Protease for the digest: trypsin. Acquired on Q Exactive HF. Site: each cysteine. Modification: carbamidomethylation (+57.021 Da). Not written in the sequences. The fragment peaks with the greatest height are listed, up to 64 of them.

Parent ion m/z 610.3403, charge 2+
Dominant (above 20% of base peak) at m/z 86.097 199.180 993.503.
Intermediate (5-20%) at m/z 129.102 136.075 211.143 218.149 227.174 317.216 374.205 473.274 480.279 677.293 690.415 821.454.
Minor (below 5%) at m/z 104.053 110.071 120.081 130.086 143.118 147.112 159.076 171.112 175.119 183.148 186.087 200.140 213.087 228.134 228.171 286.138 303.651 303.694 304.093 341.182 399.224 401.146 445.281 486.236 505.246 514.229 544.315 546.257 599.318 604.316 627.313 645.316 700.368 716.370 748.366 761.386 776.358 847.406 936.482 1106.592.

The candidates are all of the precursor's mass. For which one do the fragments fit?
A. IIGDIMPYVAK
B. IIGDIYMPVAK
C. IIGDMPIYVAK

(C)

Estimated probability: 0.99
Assigned peaks: Imm-L/I at 86.097; a2 at 199.180; y9 at 993.503; y6 at 690.415; b2 at 227.174; y4 at 480.279; internal PIY at 374.205; y7 at 821.454; y1-H2O at 129.102; Imm-Y at 136.075; internal PIYV at 473.274; y2 at 218.149; internal PI at 211.143; y3 at 317.216; y1 at 147.112; y10 at 1106.592; internal PI-CO at 183.148; internal GDMP at 401.146; internal IGD at 286.138; Imm-M at 104.053; y8 at 936.482; internal GDM at 304.093; y1-NH3 at 130.086; y2-H2O at 200.140; a6 at 599.318; internal IG-CO at 143.118; internal MPIY at 505.246; b4 at 399.224; internal IG at 171.112; b6 at 627.313